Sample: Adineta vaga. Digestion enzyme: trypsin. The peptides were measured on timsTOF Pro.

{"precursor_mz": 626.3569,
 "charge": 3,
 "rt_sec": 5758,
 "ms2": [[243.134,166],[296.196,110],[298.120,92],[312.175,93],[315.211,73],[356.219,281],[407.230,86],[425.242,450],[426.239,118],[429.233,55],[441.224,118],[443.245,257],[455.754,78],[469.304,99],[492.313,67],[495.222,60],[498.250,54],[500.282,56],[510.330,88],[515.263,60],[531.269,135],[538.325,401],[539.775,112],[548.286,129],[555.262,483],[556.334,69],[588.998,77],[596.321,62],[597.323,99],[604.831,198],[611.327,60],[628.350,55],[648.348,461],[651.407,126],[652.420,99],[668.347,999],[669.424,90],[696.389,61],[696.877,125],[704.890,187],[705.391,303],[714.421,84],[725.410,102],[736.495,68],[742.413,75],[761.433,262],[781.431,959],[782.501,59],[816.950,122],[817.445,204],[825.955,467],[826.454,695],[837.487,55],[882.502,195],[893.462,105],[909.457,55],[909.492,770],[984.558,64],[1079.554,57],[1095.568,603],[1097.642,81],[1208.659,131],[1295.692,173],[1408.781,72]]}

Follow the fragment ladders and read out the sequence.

Precursor m/z 626.3569, charge 3+, neutral mass 1876.049 Da.

The y series is read from the C-terminus and starts from water plus a proton (19.018):
y2 312.175: +293.157 = a gap that could be H + R
y3 441.224: +129.049 = E
y4 555.262: +114.038 = N
y5 668.347: +113.085 = L/I
y6 781.431: +113.084 = L/I
y7 909.492: +128.061 = Q
y8 1095.568: +186.076 = W
y9 1208.659: +113.091 = L/I
y10 1295.692: +87.033 = S
y11 1408.781: +113.089 = L/I
Step from the final y ion to the whole peptide (MH+): 468.28 = residues left unassigned

b fragments, read from the N-terminus, starting with one proton (1.007):
b ion 356.219: +355.212 = residues left unassigned
b ion 469.304: +113.085 = L/I
b ion 669.424: +200.120 = a gap that could be L/I + S, or T + V
b ion 782.501: +113.077 = L/I

Reading, N- to C-terminus: <gap 355.212>LLSLWQLLNE<gap 293.157> (unresolved stretches are given as masses). L = Leu or Ile.

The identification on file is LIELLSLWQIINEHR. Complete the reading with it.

The gap of 355.212 is LIE, calculated 355.211.
The gap of 293.157 is HR, calculated 293.160.
Whole peptide: calculated 1876.057 Da, measured 1876.049.

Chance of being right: 99%
Annotated peaks: 243.13 [internal-IE], 312.18 [y2], 356.22 [b3], 441.22 [y3], 469.30 [b4], 515.26 [internal-SLWQ], 539.78 [y8-NH3^2], 548.29 [y8^2], 555.26 [y4], 596.32 [y9-NH3^2], 604.83 [y9^2], 648.35 [y10^2], 651.41 [b6-H2O], 668.35 [y5], 669.42 [b6], 696.39 [y11-NH3^2], 704.89 [y11^2], 705.39 [y11^2 iso1], 761.43 [y12^2], 781.43 [y6], 782.50 [b7], 816.95 [y13-H2O^2], 817.45 [y13-NH3^2], 825.96 [y13^2], 826.45 [y13^2 iso1], 882.50 [y14^2], 909.49 [y7], 1095.57 [y8], 1208.66 [y9], 1295.69 [y10], 1408.78 [y11]